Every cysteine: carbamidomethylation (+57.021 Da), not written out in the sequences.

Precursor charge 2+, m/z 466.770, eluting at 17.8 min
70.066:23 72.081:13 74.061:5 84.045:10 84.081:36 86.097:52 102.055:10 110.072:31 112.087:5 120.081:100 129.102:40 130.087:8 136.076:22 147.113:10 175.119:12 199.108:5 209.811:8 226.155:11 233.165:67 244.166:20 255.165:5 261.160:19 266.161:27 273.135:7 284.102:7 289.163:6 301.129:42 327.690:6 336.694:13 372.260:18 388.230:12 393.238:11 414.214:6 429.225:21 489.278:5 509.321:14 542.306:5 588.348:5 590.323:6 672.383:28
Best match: FLYHKPK
Chance of being right: 0.99
Other candidates: none found
Monoisotopic mass: 931.5280 Da
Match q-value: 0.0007
Measured neutral mass: 931.525 Da
Annotation:
- immonium F, 120.081
- a2, 233.165
- immonium L/I, 86.097
- int. YH, 301.129
- y1-H2O, 129.102
- immonium K-NH3, 84.081
- immonium H, 110.072
- y5, 672.383
- int. HK, 266.161
- immonium P, 70.066
- immonium Y, 136.076
- int. YHK, 429.225
- y2, 244.166
- b2, 261.160
- y3, 372.260
- y4, 509.321
- y5^2, 336.694
- y2-H2O, 226.155
- y6^2, 393.238
- y1, 147.113
- y1-NH3, 130.087
- int. YH-CO, 273.135
- int. LYH, 414.214
- y4^2, 255.165
- int. LYHK, 542.306

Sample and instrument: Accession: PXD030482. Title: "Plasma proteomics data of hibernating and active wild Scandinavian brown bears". Taxonomy: Ursus arctos arctos. Experimental condition: material: blood plasma (EDTA); extract: 50K MWCO filter permeate. Proteins were cut into peptides with trypsin. MS instrument: Q Exactive HF | fragmentation: HCD.